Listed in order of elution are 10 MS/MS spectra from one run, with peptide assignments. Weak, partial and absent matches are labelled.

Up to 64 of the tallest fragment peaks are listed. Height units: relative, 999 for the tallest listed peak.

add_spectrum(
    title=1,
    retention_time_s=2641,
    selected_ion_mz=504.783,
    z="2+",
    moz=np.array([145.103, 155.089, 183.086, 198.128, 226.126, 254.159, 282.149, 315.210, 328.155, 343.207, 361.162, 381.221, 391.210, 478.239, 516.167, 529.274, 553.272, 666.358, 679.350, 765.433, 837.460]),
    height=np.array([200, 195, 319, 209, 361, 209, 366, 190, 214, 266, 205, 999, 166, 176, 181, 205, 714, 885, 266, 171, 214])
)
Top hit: ATAVIGDSFK (90%)
Calculated monoisotopic mass: 1007.5288 Da
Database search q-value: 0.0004
Marked peaks:
381.22  y3
666.36  y6
553.27  y5
226.13  b3-H2O
343.21  b4
145.10  a2
315.21  a4
478.24  y4-H2O
765.43  y7

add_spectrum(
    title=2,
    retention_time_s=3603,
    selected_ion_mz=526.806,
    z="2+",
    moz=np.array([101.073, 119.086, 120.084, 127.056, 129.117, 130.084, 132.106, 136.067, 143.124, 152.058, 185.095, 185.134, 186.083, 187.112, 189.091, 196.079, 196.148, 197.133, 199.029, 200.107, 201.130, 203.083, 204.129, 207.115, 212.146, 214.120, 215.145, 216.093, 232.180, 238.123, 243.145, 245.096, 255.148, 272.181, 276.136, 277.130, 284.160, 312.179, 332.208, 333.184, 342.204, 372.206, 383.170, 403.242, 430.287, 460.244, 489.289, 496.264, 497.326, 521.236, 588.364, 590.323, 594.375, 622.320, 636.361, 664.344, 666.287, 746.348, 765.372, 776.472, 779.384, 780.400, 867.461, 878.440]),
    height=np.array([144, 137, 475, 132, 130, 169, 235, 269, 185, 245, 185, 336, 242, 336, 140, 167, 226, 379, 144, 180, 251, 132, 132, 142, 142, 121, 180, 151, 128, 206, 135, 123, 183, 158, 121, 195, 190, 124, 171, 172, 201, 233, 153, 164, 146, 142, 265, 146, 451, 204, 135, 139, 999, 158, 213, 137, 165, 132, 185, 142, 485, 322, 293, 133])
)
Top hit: (pyro)-QLFSPPKPR (99%)
Calculated monoisotopic mass: 1051.5815 Da
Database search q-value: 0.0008
Marked peaks:
594.38  y5
497.33  y4
197.13  a2
372.21  b3
255.15  y2-NH3
332.21  y6-H2O²⁺
272.18  y2
101.07  imm(Q)
207.12  b2-H2O
129.12  imm(R)

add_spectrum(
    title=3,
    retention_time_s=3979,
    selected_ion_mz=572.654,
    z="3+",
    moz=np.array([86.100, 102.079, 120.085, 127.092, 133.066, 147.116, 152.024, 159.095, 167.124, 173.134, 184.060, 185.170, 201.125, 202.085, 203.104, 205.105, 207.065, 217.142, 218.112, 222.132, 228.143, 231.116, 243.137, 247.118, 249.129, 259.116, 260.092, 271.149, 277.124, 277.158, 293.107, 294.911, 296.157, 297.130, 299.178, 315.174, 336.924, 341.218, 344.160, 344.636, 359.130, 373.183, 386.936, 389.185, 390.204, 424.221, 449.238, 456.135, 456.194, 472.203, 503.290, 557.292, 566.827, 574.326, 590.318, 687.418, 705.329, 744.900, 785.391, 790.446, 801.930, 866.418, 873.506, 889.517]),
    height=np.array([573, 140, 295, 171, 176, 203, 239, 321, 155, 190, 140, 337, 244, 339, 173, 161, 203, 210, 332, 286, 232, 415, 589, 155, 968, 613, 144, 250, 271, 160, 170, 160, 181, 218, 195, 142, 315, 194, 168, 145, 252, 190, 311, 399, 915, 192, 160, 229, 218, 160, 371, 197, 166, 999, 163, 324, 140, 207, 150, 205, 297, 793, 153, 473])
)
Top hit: INDEIEIVGIRDTTK (90%)
Calculated monoisotopic mass: 1714.9101 Da
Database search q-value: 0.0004
Marked peaks:
86.10  a1
889.52  y8
801.93  y14²⁺
228.14  b2
744.90  y13²⁺
790.45  y7
147.12  y1
472.20  b4
785.39  b14²⁺
315.17  a3

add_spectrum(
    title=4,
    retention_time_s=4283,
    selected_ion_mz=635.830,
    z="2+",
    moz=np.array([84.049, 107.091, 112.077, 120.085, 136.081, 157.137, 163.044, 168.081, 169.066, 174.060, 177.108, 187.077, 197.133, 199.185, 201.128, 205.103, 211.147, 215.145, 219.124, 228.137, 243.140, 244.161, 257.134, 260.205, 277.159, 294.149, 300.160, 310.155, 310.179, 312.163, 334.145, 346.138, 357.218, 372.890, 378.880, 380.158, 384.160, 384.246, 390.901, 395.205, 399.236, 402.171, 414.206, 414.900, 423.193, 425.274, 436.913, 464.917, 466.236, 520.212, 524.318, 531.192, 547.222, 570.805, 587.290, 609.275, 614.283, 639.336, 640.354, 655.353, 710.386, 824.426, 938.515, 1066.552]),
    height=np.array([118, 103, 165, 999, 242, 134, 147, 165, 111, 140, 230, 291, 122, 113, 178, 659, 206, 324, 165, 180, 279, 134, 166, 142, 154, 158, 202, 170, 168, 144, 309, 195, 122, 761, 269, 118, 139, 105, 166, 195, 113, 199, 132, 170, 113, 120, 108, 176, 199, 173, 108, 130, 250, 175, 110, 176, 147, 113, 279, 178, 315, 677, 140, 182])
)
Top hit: FGELNADTYLK (99%)
Calculated monoisotopic mass: 1269.6241 Da
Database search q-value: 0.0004
Marked peaks:
120.09  a1
824.43  y7
205.10  b2
710.39  y6
334.15  b3
136.08  imm(Y)
177.11  a2
300.16  internal GEL
402.17  internal NADT
1066.55  y9
260.21  y2
414.21  internal GELN
380.16  internal DTY
639.34  y5
524.32  y4

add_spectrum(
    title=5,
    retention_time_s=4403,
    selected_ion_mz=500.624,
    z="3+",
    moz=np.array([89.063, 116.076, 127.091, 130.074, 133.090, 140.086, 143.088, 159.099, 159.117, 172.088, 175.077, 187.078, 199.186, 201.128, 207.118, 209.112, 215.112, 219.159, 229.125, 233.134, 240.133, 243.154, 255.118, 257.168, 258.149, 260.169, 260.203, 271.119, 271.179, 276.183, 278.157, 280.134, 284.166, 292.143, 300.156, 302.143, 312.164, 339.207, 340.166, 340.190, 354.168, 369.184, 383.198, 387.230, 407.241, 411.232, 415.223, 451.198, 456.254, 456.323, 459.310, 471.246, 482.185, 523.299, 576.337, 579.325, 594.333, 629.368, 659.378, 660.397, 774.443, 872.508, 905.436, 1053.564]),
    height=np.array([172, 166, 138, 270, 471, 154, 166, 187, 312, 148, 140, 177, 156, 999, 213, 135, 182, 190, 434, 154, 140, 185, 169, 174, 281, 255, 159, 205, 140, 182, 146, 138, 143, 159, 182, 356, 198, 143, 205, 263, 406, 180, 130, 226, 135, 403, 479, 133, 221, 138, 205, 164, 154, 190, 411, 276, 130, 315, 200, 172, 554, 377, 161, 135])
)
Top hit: LSVDLTPPTSTIQK (90%)
Calculated monoisotopic mass: 1498.8243 Da
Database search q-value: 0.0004
Marked peaks:
201.13  b2
774.44  y7
415.22  b4
576.34  y5
302.14  internal SVD
629.37  b6
258.15  y2-NH3
387.23  a4
659.38  y6-H2O
257.17  y2-H2O
339.21  y6²⁺
383.20  internal PPTS

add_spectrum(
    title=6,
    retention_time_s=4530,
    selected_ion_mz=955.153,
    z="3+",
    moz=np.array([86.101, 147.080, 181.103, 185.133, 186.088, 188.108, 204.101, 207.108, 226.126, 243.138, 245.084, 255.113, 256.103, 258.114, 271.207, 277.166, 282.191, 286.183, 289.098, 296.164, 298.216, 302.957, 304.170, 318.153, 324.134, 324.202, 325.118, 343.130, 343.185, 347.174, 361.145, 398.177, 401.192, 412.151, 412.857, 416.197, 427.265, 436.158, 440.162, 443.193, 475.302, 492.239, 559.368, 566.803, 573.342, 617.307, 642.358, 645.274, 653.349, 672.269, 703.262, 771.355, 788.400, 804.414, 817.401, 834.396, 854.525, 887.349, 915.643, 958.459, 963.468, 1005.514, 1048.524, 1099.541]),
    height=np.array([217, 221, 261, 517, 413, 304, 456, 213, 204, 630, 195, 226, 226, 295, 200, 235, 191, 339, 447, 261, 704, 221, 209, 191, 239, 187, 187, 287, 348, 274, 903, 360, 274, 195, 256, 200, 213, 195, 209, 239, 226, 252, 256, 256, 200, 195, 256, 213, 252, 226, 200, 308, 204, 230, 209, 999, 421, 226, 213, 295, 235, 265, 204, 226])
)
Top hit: AIIEQSGSEISVDDSGKVTIASPSEESK (90%)
Calculated monoisotopic mass: 2862.3982 Da
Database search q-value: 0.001
Marked peaks:
834.40  y8
298.22  b3
185.13  b2
642.36  b6
492.24  y4
427.27  b4
1048.52  y10

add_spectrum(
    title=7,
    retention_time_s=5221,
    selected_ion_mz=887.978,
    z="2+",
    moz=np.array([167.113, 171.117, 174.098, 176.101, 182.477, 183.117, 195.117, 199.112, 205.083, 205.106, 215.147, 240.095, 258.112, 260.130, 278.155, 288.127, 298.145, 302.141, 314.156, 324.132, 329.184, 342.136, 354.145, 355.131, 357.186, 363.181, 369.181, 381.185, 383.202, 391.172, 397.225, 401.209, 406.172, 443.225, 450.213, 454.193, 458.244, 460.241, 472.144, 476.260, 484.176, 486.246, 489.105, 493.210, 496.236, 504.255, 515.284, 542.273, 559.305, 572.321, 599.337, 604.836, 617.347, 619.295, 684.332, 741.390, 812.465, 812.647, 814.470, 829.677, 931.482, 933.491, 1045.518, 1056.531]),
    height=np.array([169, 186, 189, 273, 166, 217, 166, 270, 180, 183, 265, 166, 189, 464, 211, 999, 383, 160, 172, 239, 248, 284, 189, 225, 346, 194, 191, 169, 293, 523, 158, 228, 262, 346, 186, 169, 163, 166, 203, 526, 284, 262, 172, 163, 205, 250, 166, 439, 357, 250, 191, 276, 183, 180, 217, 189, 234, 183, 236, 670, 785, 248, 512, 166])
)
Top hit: IGGEFILNPTNEEITK (90%)
Calculated monoisotopic mass: 1773.9149 Da
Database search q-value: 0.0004
Marked peaks:
931.48  y8
476.26  a5
1045.52  y9
357.19  b4
486.25  b5-H2O
504.26  b5
329.18  a4
599.34  b6-H2O
171.12  b2
617.35  b6

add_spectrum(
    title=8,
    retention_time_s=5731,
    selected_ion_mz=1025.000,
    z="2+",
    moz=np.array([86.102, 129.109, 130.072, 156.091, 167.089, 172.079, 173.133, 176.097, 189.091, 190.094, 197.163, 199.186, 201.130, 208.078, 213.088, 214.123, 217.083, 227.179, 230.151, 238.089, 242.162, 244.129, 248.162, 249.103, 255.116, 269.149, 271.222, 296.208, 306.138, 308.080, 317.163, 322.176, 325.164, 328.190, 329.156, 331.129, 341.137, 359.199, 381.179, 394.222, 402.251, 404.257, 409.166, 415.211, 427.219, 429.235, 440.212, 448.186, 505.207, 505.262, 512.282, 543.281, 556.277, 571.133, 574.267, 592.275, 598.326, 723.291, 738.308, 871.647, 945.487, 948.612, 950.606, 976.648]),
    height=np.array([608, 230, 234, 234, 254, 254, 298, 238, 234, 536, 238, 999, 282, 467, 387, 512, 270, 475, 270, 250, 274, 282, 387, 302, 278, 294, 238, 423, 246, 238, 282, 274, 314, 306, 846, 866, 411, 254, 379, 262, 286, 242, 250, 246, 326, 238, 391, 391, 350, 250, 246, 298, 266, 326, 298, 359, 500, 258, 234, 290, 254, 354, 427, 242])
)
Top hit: LISENVEEM(ox)YFSTLETK (60%) / something else (40%)
Marked peaks:
199.19  a2
227.18  b2
296.21  b3-H2O
248.16  y2
230.15  y2-H2O
359.20  y3-H2O
738.31  y12-NH3²⁺

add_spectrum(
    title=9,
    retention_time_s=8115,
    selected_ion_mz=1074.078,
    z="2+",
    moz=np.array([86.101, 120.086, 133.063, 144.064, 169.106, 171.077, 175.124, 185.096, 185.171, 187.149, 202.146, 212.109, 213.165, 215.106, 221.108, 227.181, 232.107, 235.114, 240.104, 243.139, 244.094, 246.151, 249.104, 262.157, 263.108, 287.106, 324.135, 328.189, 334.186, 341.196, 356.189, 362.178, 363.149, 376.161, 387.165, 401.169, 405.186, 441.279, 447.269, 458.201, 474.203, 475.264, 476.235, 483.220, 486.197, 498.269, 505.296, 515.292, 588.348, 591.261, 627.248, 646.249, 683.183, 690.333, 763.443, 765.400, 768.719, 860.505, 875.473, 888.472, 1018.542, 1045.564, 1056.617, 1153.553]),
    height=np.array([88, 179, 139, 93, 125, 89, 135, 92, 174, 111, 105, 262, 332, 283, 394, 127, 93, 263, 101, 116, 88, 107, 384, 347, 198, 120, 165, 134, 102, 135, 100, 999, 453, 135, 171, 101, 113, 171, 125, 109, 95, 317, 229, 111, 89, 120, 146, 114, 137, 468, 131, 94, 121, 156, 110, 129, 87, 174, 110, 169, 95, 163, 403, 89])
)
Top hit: FDVILVDSSDPVGPAEVLFK (90%)
Calculated monoisotopic mass: 2146.1198 Da
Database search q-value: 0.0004
Marked peaks:
362.18  b3
1056.62  y10
475.26  b4
235.11  a2
263.11  b2
860.51  y8
387.17  internal SSDP
441.28  internal DVIL
588.35  b5
328.19  internal DVI
447.27  a4
334.19  a3

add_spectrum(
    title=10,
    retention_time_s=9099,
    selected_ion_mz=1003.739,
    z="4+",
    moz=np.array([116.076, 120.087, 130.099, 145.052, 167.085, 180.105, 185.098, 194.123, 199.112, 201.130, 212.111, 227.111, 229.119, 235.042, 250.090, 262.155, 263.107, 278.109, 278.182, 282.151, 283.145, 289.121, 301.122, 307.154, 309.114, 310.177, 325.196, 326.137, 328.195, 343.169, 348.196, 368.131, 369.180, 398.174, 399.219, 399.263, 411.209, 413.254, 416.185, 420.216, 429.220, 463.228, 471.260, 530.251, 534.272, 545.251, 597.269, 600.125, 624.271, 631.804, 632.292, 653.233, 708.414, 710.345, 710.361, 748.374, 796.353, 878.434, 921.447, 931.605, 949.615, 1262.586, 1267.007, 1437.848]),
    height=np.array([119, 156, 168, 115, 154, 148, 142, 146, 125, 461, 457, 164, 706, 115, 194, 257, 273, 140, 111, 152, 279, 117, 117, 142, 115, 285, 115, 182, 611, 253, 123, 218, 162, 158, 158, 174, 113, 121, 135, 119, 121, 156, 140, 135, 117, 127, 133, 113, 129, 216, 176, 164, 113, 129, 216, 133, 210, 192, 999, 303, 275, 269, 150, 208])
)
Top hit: EVVVPETLANTENYIFDLSAFDPNAPEDPNATFESR (60%) / something else (40%)
Marked peaks:
921.45  y8
229.12  b2
328.20  b3
201.13  a2
310.18  b3-H2O
283.15  internal PNA
1262.59  y11
262.16  y2
631.80  y11²⁺
398.17  internal DPNA
463.23  internal FDLS
416.19  internal ANTE
624.27  internal PNAPED
710.35  y6

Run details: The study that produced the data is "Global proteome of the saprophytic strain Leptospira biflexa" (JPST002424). Sample conditions: organism: Leptospira biflexa; strain: serovar Patoc strain Patoc 1 (Paris); fraction: gel section 9. Proteins were subjected to digestion with trypsin. The instrument was Q Exactive.